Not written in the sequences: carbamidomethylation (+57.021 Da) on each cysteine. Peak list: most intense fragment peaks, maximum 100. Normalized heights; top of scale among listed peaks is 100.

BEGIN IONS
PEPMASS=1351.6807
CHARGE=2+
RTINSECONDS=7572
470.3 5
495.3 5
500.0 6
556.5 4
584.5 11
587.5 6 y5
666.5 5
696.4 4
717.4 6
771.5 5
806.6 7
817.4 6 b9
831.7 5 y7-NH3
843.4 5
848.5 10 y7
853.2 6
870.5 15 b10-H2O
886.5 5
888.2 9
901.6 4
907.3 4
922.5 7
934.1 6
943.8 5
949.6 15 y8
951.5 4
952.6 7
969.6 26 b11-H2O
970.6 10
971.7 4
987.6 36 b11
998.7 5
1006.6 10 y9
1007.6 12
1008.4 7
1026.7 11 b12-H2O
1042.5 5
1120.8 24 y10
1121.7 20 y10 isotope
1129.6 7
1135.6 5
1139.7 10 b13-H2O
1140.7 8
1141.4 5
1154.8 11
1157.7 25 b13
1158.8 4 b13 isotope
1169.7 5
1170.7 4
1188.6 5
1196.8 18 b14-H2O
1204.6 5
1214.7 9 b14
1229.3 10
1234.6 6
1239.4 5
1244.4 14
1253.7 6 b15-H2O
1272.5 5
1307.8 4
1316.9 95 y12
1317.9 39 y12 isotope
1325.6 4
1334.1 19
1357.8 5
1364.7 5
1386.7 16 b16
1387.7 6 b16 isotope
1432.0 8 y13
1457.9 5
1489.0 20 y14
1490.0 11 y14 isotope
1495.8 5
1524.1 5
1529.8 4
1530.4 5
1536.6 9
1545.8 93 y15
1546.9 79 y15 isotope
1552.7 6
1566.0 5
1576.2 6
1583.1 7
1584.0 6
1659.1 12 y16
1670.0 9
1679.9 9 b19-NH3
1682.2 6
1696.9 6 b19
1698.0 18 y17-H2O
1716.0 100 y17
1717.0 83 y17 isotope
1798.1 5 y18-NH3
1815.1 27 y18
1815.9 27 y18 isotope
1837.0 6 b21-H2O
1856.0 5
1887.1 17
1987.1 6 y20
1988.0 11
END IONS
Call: SEAGVGQSTAVGIGGDPVNGTNFIDVLK, 99%
Elemental formula: C116H188N32O42
Theoretical neutral mass: 2701.3559 Da
Precursor mass error: -3.3 ppm
Matched intensity: 69%
Backbone bonds with an ion: 14 of 27
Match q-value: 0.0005
Source protein: Succinate--CoA ligase [ADP-forming] subunit alpha (sucD, P80865)
Protein positions: 166-193
Observed mass: 2701.347 Da
Stretches of unproven order: S1-S8, P17-V18, N22-F23, I24-K28

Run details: This sample is of Bacillus subtilis subsp. subtilis str. 168 origin. Conditions of this sample: strain: 168 trp+; material: cells; extract: trypsin digest; method: LTQ Orbitrap Elite, CID. The digesting enzyme was trypsin. Ion dissociation was performed by CID. Fragments were measured at unit resolution, so match them within 0.5 m/z.